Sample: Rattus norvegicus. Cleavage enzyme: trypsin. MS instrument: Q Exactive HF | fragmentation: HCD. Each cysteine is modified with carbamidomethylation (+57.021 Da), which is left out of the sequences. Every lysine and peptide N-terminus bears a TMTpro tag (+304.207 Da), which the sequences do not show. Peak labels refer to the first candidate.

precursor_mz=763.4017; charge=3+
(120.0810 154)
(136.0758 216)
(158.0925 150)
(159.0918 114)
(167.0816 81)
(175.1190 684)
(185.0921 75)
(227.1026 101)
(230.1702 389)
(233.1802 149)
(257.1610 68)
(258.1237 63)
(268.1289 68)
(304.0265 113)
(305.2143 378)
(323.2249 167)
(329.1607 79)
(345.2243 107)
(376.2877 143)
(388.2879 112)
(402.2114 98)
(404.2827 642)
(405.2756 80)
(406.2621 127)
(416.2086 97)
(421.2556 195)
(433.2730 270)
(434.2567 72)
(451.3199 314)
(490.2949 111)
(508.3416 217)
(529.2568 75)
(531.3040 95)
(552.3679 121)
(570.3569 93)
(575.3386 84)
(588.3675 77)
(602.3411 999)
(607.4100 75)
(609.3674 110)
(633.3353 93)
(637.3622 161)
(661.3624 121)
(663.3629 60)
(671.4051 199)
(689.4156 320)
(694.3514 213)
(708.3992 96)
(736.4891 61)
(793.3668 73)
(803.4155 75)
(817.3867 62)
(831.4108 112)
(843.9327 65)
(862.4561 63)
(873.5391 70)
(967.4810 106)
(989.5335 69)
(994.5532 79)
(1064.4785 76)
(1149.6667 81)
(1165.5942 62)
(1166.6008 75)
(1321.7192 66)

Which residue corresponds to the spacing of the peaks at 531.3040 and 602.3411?
A gap of 71.0371 fits alanine (A), residue mass 71.0371.

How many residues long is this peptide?
The peptide has 16 residues.

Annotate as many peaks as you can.
120.0810 [immonium F], 158.0925 [y1-NH3+], 159.0918 [immonium W], 175.1190 [y1+], 257.1610 [y2-NH3+], 305.2143 [intact tag], 329.1607 [int(AWA)], 345.2243 [y3+], 405.2756 [a1+], 433.2730 [b1+], 490.2949 [b2+], 531.3040 [y4+], 575.3386 [y7++], 602.3411 [y5+], 609.3674 [a3+], 637.3622 [b3+], 661.3624 [y9++], 663.3629 [int(DKD)], 708.3992 [b4+], 843.9327 [b11++], 967.4810 [b7+], 1149.6667 [y7+], 1321.7192 [y9+]

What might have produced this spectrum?
1. QGFASGDGDKDAWAVR	0.99

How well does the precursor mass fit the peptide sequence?
The calculated m/z is 763.4020, so the error is -0.4 ppm.

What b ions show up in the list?
b1, b2, b3, b4, b7 and b11.

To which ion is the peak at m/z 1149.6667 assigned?
The peak at m/z 1149.6667 is assigned to y7+, which represents the last 7 residues (KDAWAVR), charge 1+.